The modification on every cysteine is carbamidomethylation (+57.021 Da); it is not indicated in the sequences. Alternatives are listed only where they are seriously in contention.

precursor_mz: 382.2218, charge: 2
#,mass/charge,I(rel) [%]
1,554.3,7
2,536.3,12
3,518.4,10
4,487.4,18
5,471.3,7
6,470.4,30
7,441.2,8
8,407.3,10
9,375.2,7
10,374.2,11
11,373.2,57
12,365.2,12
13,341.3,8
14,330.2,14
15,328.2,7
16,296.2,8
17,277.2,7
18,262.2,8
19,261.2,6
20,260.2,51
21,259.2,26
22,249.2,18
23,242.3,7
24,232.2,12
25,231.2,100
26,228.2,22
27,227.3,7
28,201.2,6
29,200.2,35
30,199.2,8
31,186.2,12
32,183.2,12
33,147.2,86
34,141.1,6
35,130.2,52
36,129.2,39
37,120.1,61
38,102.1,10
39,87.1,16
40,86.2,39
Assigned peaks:
imm. L/I: 86.2
imm. F: 120.1
b2+: 129.2
y1+: 147.2
y2-H2O+: 242.3
y2+: 260.2
Potential peptides:
1. GAFDILK	98%
Chemical formula: C36H58N8O10
Error: +1.9 ppm
Share of listed intensity explained: 33%
Source protein: Transcription initiation factor IIB (Nmar_0013, A9A504)
Position in protein: 237-243
Order not shown by the fragments: G1-A2, F3-I5

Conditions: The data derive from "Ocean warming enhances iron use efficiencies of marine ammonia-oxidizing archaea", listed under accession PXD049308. Species of origin: Nitrosopumilus maritimus SCM1. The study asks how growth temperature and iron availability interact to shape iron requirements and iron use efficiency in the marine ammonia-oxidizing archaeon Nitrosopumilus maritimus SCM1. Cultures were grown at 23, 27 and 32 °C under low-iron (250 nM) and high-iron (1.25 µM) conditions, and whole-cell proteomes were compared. Cleaved with trypsin. Run on Orbitrap Fusion. Expect fragment mass errors of up to 0.5 m/z.